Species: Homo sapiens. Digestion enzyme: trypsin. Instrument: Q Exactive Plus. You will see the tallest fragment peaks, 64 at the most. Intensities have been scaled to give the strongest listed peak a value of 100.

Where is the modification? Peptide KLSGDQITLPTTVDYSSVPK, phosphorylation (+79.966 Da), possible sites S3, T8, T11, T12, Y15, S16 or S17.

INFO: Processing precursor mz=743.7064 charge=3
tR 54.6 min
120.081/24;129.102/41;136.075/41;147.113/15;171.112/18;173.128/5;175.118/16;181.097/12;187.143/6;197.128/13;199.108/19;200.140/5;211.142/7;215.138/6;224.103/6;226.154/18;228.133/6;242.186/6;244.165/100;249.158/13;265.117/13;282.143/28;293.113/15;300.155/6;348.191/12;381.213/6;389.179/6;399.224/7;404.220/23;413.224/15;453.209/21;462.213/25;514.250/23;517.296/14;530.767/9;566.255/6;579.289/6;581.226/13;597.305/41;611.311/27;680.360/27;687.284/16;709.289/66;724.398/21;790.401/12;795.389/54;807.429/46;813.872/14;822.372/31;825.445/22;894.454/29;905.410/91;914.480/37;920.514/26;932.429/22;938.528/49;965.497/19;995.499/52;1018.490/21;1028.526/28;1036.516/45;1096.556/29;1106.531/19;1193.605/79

Modification at S3 explains b5 at 581.226, b6 at 709.289 and b7 at 822.372; modification at T8 does not. When tested against y11++ at 597.305, b6 at 709.289 and y11 at 1193.605, the placement at S3 holds and the placement at T11 does not. The assignment to S3 agrees with b6 at 709.289, y9 at 995.499 and y11 at 1193.605, while the assignment to T12 does not. Site: S3. Peptide: KLS(ph)GDQITLPTTVDYSSVPK.

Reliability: 99%
Fragment assignments: [(129.10, "y1-H2O"), (136.08, "immonium Y"), (147.11, "y1"), (171.11, "internal PT-CO"), (181.10, "internal PT-H2O"), (187.14, "internal IT-CO"), (197.13, "internal VP"), (199.11, "internal PT"), (211.14, "internal LP"), (215.14, "internal IT"), (226.15, "y2-H2O"), (242.19, "b2"), (244.17, "y2"), (282.14, "internal PTT-H2O"), (300.16, "internal PTT"), (399.22, "internal PTTV"), (413.22, "b8-H3PO4++"), (453.21, "b8-H2O++"), (462.21, "b8++"), (514.25, "internal PTTVD"), (517.30, "y5"), (581.23, "b5"), (597.31, "y11++"), (611.31, "b6-H3PO4"), (680.36, "y6"), (709.29, "b6"), (724.40, "b7-H3PO4"), (795.39, "y7"), (822.37, "b7"), (825.45, "b8-H3PO4"), (894.45, "y8"), (905.41, "b8-H2O"), (938.53, "b9-H3PO4"), (995.50, "y9"), (1018.49, "b9-H2O"), (1096.56, "y10"), (1193.61, "y11")]